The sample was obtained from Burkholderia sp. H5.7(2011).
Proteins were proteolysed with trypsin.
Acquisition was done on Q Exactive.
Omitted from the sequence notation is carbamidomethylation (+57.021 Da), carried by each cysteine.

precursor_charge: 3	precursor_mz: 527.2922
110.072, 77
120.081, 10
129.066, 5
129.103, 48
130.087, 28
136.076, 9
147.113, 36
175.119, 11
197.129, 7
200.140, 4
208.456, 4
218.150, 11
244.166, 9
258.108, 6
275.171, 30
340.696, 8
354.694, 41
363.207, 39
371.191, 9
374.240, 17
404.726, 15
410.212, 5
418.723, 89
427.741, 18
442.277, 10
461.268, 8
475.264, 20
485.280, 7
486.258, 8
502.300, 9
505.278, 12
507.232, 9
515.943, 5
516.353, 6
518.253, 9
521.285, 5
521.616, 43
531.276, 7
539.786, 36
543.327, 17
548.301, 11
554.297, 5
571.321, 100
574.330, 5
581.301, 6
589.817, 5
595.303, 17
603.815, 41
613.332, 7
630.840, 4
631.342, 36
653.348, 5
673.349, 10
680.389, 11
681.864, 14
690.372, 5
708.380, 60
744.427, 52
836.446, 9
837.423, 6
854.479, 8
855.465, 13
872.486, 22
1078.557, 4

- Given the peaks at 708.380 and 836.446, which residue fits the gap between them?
  Gap 128.066: glutamine (Q), residue mass 128.059.

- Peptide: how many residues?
  Its length is 14 residues.

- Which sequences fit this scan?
  RLTAEHQIEQVGAK, very strong

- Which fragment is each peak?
  110.072 imm(H); 129.066 internal-GA; 129.103 y1-H2O+; 130.087 y1-NH3+; 147.113 y1+; 200.140 y2-H2O+; 218.150 y2+; 258.108 internal-EQ; 275.171 y3+; 354.694 b6++; 371.191 internal-QIE; 374.240 y4+; 410.212 b7-NH3++; 418.723 b7++; 427.741 y8-H2O++; 442.277 b4+; 475.264 b8++; 502.300 y5+; 505.278 y9++; 521.285 precursor-H2O+++; 521.616 precursor-NH3+++; 531.276 b9-NH3++; 539.786 b9++; 543.327 a5+; 554.297 b5-NH3+; 571.321 b5+; 595.303 b10-NH3++; 603.815 b10++; 613.332 y6-H2O+; 631.342 y6+; 653.348 b11++; 673.349 b12-NH3++; 680.389 a6+; 681.864 b12++; 690.372 b6-H2O+; 708.380 b6+; 744.427 y7+; 836.446 b7+; 854.479 y8-H2O+; 855.465 y8-NH3+; 872.486 y8+; 1078.557 b9+

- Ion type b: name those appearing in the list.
  b4, b5, b6, b7, b8, b9, b10, b11 and b12.

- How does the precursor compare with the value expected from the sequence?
  That is an error of +4.4 ppm, since the calculated m/z is 527.2899.

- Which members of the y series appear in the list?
  y1, y2, y3, y4, y5, y6, y7, y8 and y9.